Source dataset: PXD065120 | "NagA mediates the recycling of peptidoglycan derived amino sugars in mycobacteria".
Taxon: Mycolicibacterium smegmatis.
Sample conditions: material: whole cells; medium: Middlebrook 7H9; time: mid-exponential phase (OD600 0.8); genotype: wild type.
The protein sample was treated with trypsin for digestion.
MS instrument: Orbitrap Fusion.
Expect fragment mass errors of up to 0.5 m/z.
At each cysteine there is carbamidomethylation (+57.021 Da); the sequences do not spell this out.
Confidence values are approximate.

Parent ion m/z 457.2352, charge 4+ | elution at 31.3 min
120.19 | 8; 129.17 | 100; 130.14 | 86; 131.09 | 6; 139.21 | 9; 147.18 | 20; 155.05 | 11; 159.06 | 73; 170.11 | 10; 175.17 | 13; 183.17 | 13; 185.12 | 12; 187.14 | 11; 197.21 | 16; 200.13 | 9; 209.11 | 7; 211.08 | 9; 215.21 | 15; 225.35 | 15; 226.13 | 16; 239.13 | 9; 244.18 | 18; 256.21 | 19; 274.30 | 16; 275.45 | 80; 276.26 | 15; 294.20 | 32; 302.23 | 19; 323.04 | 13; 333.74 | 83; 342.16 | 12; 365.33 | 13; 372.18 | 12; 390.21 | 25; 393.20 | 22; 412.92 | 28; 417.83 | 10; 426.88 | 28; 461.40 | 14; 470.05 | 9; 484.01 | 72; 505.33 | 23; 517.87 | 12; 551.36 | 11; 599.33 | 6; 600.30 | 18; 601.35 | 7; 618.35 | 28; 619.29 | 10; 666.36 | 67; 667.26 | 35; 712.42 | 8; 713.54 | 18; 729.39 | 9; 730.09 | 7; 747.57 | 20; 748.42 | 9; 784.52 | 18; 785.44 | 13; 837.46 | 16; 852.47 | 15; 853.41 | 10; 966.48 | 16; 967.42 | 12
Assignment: RHVGTDWNIEIDDKK
Confidence in the match: near certain
Mods: none
Molecular formula: C79H124N24O26
Calculated monoisotopic mass: 1824.9119 Da
Precursor mass error: -0.1 ppm
Matched intensity: 51%
Backbone bonds with an ion: 10 of 14
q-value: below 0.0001
Species: Mycolicibacterium smegmatis
Peaks accounted for: [(129.17, "a1 or y1-H2O"), (147.18, "y1"), (159.06, "W immonium"), (197.21, "b3^2+"), (294.20, "b2"), (333.74, "b6^2+"), (390.21, "y3"), (393.20, "b3"), (417.83, "b7-H2O^2+"), (426.88, "b7^2+"), (484.01, "b8^2+"), (505.33, "y4"), (551.36, "b5"), (618.35, "y5"), (619.29, "y5 isotope"), (666.36, "b6"), (667.26, "b6 isotope"), (729.39, "y6-H2O"), (852.47, "b7"), (853.41, "b7 isotope"), (966.48, "b8"), (967.42, "b8 isotope")]